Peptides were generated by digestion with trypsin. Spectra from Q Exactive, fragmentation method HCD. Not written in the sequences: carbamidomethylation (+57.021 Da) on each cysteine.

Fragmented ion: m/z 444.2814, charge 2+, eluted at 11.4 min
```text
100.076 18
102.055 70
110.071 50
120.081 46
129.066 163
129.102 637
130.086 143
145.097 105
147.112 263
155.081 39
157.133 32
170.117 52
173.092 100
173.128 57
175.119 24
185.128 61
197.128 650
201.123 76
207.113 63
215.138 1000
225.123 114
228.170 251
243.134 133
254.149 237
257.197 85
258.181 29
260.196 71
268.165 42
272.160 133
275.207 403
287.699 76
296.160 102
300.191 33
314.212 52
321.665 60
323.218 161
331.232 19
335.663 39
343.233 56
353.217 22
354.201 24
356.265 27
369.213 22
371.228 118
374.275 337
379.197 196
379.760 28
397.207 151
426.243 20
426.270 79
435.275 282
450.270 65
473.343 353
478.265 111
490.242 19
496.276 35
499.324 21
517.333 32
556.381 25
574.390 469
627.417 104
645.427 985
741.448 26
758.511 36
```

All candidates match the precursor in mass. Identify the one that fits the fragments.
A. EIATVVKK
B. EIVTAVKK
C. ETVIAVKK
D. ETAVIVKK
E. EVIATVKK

Choose A, EIATVVKK. How many b and y ions does each candidate match? 13 for A, 10 for B, 7 for C, 7 for D and 7 for E.

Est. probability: 99%
Fragment ions:
a1 102.055
y1-H2O 129.102
y1-NH3 130.086
AT-CO internal 145.097
y1 147.112
AT-H2O internal 155.081
IA-CO internal 157.133
AT internal 173.092
TV-CO internal 173.128
IA internal 185.128
TV internal 201.123
a2 215.138
b2-H2O 225.123
VK internal 228.170
b2 243.134
ATV-H2O internal 254.149
y2-H2O 257.197
y2-NH3 258.181
ATV internal 272.160
y2 275.207
y5 2+ 287.699
b3-H2O 296.160
TVV internal 300.191
y6-H2O 2+ 314.212
y6 2+ 323.218
y3-H2O 356.265
b7 2+ 371.228
y3 374.275
y7 2+ 379.760
b4-H2O 397.207
precursor-H2O 2+ 435.275
y4 473.343
b5-H2O 496.276
y5-H2O 556.381
y5 574.390
y6-H2O 627.417
y6 645.427
b7 741.448
y7 758.511